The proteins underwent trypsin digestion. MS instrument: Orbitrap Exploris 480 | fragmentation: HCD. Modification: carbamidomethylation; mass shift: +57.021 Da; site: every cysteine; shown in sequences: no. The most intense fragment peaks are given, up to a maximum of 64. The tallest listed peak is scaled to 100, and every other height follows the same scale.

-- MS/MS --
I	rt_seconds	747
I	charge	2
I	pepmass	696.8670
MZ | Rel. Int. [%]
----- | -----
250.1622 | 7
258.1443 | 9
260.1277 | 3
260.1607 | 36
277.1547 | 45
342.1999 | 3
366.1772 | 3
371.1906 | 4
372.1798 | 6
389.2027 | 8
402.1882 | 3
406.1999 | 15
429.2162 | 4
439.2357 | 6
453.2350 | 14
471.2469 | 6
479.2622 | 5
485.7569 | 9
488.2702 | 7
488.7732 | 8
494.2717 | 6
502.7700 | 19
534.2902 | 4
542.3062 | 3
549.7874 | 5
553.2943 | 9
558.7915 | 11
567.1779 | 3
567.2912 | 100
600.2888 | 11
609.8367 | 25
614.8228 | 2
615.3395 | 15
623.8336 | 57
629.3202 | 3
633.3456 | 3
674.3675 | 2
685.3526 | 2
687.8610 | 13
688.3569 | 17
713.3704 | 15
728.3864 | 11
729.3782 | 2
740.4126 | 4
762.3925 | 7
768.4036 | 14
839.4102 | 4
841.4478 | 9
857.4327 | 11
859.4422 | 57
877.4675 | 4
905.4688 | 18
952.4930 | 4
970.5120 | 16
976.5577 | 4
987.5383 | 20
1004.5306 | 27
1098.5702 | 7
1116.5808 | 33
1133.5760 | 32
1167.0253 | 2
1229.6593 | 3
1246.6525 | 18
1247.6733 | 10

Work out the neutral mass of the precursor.
By the relation M = (m/z − 1.00728) × 2, M is 1391.719 Da.

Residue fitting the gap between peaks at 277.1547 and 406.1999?
The separation is 129.0452, consistent with glutamate (E) at residue mass 129.0426.

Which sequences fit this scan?
YLEKPHHVEIQ
Confidence in the match: 0.99

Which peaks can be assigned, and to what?
260.1607 = y2, 389.2027 = y3, 488.2702 = y4, 762.3925 = y6, 859.4422 = y7, 987.5383 = y8, 494.2717 = y8^2+, 1116.5808 = y9, 558.7915 = y9^2+, 1229.6593 = y10, 615.3395 = y10^2+, 277.1547 = b2, 406.1999 = b3, 534.2902 = b4, 768.4036 = b6, 905.4688 = b7, 453.2350 = b7^2+, 1004.5306 = b8, 502.7700 = b8^2+, 1133.5760 = b9, 567.2912 = b9^2+, 1246.6525 = b10, 623.8336 = b10^2+, 371.1906 = y3-H2O, 372.1798 = y3-NH3, 471.2469 = y4-NH3, 970.5120 = y8-NH3, 485.7569 = y8-NH3^2+, 1098.5702 = y9-H2O, 549.7874 = y9-H2O^2+, 614.8228 = b10-H2O^2+, 740.4126 = a6, 877.4675 = a7, 687.8610 = parent-H2O^2+, 688.3569 = parent-NH3^2+, 258.1443 = internal EK, 342.1999 = internal VEI, 366.1772 = internal HVE, 479.2622 = internal HVEI, 600.2888 = internal PHHVE, 713.3704 = internal PHHVEI

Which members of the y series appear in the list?
y2, y3, y4, y6, y7, y8, y9 and y10.